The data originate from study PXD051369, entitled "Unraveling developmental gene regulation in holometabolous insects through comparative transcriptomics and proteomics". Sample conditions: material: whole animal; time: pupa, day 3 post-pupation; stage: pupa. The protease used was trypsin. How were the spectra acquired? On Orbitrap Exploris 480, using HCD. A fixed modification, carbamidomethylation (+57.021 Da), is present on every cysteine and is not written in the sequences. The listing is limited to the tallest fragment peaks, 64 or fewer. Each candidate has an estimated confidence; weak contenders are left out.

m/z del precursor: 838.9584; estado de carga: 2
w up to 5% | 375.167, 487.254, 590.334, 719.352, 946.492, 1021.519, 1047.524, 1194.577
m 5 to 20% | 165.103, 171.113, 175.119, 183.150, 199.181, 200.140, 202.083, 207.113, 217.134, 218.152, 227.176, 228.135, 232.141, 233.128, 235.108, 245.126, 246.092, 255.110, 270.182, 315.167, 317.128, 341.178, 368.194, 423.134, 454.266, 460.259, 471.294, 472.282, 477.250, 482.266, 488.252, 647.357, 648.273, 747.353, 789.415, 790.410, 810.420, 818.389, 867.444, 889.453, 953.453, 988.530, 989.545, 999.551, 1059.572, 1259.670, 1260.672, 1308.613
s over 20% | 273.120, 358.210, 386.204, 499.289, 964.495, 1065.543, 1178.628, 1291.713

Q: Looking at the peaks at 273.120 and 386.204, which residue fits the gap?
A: The spacing comes out at 113.084. That corresponds to leucine or isoleucine (L/I), residue mass 113.084.

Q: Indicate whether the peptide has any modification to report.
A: Modifications to report: none.

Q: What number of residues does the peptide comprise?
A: Residue count: 16.

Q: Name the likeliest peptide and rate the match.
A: ASNIIITPGYGLCVAK
Estimated probability: 99%

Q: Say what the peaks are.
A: 171.113 (internal GL); 199.181 (internal II-CO); 200.140 (y2-H2O); 202.083 (internal SN); 218.152 (y2); 227.176 (internal II); 228.135 (internal NI); 245.126 (a3); 255.110 (b3-H2O); 273.120 (b3); 315.167 (internal SNI); 358.210 (a4); 368.194 (b4-H2O); 375.167 (internal PGYG); 386.204 (b4); 471.294 (a5); 477.250 (y4); 482.266 (b5-NH3); 488.252 (internal PGYGL); 499.289 (b5); 590.334 (y5); 647.357 (y6); 810.420 (y7); 867.444 (y8); 964.495 (y9); 1047.524 (y10-H2O); 1065.543 (y10); 1178.628 (y11); 1291.713 (y12)

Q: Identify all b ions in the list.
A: b3, b4 and b5.

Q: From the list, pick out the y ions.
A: y2, y4, y5, y6, y7, y8, y9, y10, y11 and y12.

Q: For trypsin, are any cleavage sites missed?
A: Missed cleavages: none.